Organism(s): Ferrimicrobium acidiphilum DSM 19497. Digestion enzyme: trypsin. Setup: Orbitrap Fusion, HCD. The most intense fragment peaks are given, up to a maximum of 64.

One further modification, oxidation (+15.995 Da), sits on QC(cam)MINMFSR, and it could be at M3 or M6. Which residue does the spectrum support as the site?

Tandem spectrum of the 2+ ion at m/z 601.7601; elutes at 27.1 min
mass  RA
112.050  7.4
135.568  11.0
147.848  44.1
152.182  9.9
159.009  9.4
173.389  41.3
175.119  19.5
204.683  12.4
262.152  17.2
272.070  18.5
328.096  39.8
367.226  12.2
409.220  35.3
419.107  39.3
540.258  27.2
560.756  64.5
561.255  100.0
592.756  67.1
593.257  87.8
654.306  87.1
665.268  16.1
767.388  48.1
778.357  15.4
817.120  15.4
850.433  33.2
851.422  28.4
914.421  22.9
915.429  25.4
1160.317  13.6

The site is M3, and the peptide is written QC(cam)M(ox)INMFSR. The site that agrees with y4 at 540.258, y5 at 654.306 and y6 at 767.388 is M3 and not M6.

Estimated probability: 0.99
Annotated peaks:
m/z 175.119: y1
m/z 262.152: y2
m/z 409.220: y3
m/z 540.258: y4
m/z 654.306: y5
m/z 767.388: y6
m/z 914.421: y7
m/z 272.070: b2-17
m/z 419.107: b3-17
m/z 592.756: precursor-18(2+)
m/z 593.257: precursor-18(2+) iso1
m/z 915.429: y7 iso1